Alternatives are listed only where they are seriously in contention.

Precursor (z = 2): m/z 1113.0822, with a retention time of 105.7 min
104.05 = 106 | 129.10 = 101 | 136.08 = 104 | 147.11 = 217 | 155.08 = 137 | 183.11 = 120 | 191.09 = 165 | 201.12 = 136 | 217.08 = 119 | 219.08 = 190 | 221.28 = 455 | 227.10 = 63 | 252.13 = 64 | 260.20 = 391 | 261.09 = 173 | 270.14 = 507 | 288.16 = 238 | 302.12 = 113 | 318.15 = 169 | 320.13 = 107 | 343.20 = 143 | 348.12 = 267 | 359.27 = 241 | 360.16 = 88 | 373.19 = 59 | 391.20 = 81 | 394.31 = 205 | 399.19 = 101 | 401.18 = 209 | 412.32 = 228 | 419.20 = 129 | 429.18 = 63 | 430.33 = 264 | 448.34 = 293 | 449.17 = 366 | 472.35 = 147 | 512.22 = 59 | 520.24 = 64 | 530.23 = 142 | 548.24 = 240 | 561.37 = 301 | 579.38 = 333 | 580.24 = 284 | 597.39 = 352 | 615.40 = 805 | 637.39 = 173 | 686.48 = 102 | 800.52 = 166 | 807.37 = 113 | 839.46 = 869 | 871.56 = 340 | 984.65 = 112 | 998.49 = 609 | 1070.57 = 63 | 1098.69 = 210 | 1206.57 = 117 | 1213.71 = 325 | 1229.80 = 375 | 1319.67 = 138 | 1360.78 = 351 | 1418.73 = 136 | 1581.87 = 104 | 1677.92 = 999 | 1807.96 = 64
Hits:
1. VTSMEPGYFDNLANTLLVLK: 99%
Molecular formula: C101H161N23O31S
Monoisotopic mass: 2224.1450 Da
Mass error: +2.2 ppm
Matched intensity: 60%
Protein match: Leucine-rich repeats and immunoglobulin-like domains protein 3 (LRIG3, Q6UXM1)
Location: 179-198
Organism: Homo sapiens
Order not shown by the fragments: V1-T2, P6-Y8, T15-L16
Peak labels:
Imm-M	104.05
y1-18	129.10
Imm-Y	136.08
y1	147.11
internal PG	155.08
b2-18	183.11
internal SM-28	191.09
b2	201.12
internal SM	219.08
internal EP	227.10
y2	260.20
internal ME	261.09
b3-18	270.14
b3	288.16
internal TSM-18	302.12
internal PGY	318.15
internal TSM	320.13
internal SME	348.12
y3	359.27
a4	391.20
b4-18	401.18
b4	419.20
internal TSME	449.17
y4	472.35
a5	520.24
b5-18	530.23
b5	548.24
internal PGYFD	580.24
y6	686.48
y7	800.52
y15^2	839.46
y8	871.56
y9	984.65
y10	1098.69
y11	1213.71
y12	1360.78
y15	1677.92

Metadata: The analysed material came from Homo sapiens. Conditions of this sample: material: bladder tissue; method: LC-MS/MS, Q Exactive HF. The peptides come from proteins digested with trypsin. Precursor fragmentation: HCD.